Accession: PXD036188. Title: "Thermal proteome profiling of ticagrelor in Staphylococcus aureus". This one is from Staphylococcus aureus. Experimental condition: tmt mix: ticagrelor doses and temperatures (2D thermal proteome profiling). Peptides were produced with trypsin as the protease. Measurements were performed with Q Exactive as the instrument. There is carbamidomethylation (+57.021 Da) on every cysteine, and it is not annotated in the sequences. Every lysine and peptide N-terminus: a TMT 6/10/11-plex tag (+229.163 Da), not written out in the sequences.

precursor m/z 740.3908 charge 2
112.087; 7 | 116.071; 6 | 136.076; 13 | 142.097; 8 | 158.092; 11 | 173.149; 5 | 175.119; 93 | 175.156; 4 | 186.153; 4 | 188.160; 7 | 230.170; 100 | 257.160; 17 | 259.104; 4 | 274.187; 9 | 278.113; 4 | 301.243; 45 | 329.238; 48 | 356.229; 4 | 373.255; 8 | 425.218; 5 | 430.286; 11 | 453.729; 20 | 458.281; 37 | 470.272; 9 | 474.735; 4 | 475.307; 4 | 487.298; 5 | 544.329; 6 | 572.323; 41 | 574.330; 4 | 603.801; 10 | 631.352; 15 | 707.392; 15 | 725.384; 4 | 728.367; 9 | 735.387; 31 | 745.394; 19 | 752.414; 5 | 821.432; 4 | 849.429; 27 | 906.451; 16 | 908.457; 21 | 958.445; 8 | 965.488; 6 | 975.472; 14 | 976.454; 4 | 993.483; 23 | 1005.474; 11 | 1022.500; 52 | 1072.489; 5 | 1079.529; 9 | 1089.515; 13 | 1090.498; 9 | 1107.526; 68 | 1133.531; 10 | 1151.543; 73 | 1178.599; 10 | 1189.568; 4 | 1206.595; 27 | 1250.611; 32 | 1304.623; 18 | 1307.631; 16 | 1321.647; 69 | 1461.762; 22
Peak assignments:
112.087: imm. R-NH3
136.076: imm. Y
158.092: y1-NH3
175.119: y1
230.170: tag ion
257.160: y2-NH3
259.104: internal-NGS
274.187: y2
278.113: internal-NY
301.243: a1
329.238: b1
356.229: y3-NH3
373.255: y3
430.286: a2
458.281: b2
470.272: y4-NH3
487.298: y4
544.329: a3
572.323: b3
574.330: y5
631.352: y6
707.392: a4
728.367: y7-NH3
735.387: b4
745.394: y7
821.432: a5
849.429: b5
906.451: b6
908.457: y8
965.488: a7
975.472: b7-H2O
976.454: b7-NH3
993.483: b7
1005.474: y9-NH3
1022.500: y9
1079.529: a8
1089.515: b8-H2O
1090.498: b8-NH3
1107.526: b8
1133.531: y10-H2O
1151.543: y10
1178.599: a9
1189.568: b9-NH3
1206.595: b9
Best candidate: VENYNGSNVVR
Probability correct: 0.99
Also possible: none in contention
Formula: C60[13C]4H103N18[15N]O21
Matched intensity: 79%
Backbone bonds with an ion: 10 of 10
Measured neutral mass: 1478.767 Da
Order taken from the database: none